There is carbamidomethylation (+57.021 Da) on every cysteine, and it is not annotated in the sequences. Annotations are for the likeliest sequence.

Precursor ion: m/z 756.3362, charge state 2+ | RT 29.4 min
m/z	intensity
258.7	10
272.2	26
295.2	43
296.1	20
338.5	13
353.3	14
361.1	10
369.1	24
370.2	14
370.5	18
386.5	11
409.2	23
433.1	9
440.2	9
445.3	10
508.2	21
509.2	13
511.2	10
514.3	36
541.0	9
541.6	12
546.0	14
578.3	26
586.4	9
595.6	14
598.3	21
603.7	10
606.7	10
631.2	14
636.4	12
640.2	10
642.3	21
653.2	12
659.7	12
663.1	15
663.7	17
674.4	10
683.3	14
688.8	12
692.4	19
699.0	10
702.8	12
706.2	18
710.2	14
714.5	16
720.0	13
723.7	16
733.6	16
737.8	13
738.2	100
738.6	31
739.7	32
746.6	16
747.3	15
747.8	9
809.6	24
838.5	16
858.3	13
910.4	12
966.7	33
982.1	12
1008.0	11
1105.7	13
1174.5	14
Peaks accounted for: 409.2 = y3 +AYR, 508.2 = y4 +V, 636.4 = y5 +Q, 838.5 = y7 +DS, 966.7 = y8 +Q, 674.4 = b7, 1174.5 = b12
Interpretation: GDSSQAQDSQVAYR [0.99]
Error: -4.6 ppm | Intensity explained: 12% | Backbone bonds with an ion: 6 of 13 | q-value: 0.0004 | Protein: CUB domain-containing protein (AB1Y20_003792, A0AB34J7A8) | Species: Prymnesium parvum | Order taken from the database: G1-A6, D8-S9, Y13-R14

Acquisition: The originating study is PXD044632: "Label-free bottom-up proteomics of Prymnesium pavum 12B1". The sample originates from Prymnesium parvum. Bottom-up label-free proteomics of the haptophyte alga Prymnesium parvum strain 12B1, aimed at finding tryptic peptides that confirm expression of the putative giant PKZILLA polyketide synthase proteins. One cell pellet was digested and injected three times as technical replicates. Sample conditions: strain: 12B1; material: lyophilized cell pellet; extract: tryptic peptides (urea/SDS lysate). Digestion protease: trypsin. Data were collected with CID fragmentation on Orbitrap Fusion. Low-resolution MS/MS; allow 0.5 m/z on fragment masses.